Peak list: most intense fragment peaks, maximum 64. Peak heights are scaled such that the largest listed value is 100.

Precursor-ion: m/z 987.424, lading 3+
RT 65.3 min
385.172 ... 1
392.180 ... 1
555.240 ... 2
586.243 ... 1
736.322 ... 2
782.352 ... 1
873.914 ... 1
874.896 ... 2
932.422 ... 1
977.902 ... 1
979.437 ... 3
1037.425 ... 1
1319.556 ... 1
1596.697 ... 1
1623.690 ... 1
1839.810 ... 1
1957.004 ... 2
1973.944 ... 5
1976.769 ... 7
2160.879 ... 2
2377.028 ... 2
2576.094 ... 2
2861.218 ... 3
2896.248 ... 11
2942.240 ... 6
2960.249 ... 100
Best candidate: TPGESNTLSC(+57.02)TTSGFTFSSYHM(+15.99)AWM(+15.99)K - 60%
Annotated peaks: 1319.556 y10+ | 1037.425 y17++ | 2160.879 y18+ | 2576.094 y22+ | 385.172 b4+ | 586.243 b6+ | 1623.690 b16-H2O+ | 2960.249 precursor+

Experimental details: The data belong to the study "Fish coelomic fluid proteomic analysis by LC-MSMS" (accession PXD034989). Enzymatic digestion was performed using trypsin. Acquired on timsTOF Pro.